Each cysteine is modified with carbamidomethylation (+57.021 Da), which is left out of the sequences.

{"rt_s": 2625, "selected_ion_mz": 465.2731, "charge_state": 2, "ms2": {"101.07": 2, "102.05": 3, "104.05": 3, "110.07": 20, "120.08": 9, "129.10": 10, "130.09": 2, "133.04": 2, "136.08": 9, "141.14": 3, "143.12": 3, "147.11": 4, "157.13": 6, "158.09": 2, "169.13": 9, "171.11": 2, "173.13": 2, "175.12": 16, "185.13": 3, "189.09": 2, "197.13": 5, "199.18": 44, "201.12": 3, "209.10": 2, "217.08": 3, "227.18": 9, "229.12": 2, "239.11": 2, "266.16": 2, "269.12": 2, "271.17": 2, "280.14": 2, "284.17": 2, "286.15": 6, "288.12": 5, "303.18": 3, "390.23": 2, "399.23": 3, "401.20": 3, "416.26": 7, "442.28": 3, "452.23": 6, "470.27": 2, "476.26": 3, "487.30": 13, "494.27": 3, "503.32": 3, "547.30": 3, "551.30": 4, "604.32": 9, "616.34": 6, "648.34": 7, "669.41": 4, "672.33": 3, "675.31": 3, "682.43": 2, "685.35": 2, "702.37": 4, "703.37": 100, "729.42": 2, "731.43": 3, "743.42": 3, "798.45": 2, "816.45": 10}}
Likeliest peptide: LISEAIQR (tentative) / ILSEALQR (tentative)
Mass alone cannot separate the I and L versions.
Neutral mass: 928.532 Da
Peak assignments, taking the likeliest candidate: y1 175.12, y2 303.18, y3 416.26, y4 487.30, y5 616.34, y6 703.37, y7 816.45, b2 227.18, y1-NH3 158.09, y2-NH3 286.15, y3-NH3 399.23, y4-NH3 470.27, y7-H2O 798.45, a2 199.18, internal AI-CO 157.13, internal IS-CO 173.13, internal AI 185.13, internal SE-CO 189.09, internal IS 201.12, internal SE 217.08, internal SEA 288.12, internal ISEA 401.20, imm(Q) 101.07, imm(E) 102.05

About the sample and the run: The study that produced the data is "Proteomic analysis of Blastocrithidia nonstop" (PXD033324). Proteomic analysis of the trypanosomatid Blastocrithidia nonstop (strain p57), which uses an unusual genetic code, was carried out to confirm that in-frame stop codons are translated. there are no comparison groups. Cell pellets lysed in SDT buffer, FASP digestion with trypsin; nanoLC on C18 (100 min gradient) coupled to an Orbitrap Elite, data-dependent top 10 HCD MS/MS. Conditions of this sample: organism: Blastocrithidia nonstop; strain: p57; material: cells; extract: tryptic peptides (FASP). Proteins were proteolysed with trypsin. Fragment spectra were generated by HCD and measured on LTQ Orbitrap Elite.